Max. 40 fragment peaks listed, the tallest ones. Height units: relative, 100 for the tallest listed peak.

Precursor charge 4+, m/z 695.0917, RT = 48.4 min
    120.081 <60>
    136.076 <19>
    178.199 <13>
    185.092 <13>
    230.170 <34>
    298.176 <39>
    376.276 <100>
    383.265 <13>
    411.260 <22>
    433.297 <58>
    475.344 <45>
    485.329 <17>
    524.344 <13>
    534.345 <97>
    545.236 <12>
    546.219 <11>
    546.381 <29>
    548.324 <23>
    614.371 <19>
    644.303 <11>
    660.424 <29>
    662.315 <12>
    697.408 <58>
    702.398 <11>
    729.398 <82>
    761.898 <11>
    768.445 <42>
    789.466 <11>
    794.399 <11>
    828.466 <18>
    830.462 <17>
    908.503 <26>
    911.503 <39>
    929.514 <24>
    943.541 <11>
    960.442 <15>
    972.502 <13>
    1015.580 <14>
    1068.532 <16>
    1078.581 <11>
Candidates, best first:
  QAFTDVATGSLGQGLGAAC[Carbamidomethyl]GM[Oxidation]AYTGK[TMT6plex]: highly likely
PTMs: carbamidomethylation on C19, oxidation on M21 and a TMT 6/10/11-plex tag on K26; Molecular formula: C115[13C]4H190N31[15N]O40S2; Calculated mass: 2776.3363 Da; Precursor error: +0.5 ppm; Bonds covered: 7 of 25; Residues the ladder does not order: Q1-V6, A7-C19, G20-M21
Peak labels:
immonium F	120.081
immonium Y	136.076
tag ion	230.170
y1	376.276
y2	433.297
y3	534.345
b5-H2O	545.236
b5-NH3	546.219
b6-H2O	644.303
b6	662.315
y4	697.408
y5	768.445
y7-CH4SO	908.503
b10-H2O	960.442
y7	972.502
y8-CH4SO	1068.532

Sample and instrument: The specimen is from Mus musculus. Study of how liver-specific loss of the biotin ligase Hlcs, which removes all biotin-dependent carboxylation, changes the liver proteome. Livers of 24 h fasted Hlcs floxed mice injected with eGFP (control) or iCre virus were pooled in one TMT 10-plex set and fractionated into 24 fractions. Sample conditions: run type: fraction series; material: liver; genotype: Hlcs floxed; time: 24 h fasted; tmt mix: eGFP-injected control and iCre-injected Hlcs liver knockout; fraction: 1. Proteolysis was carried out with trypsin. How were the spectra acquired? On Orbitrap Fusion Lumos, using HCD.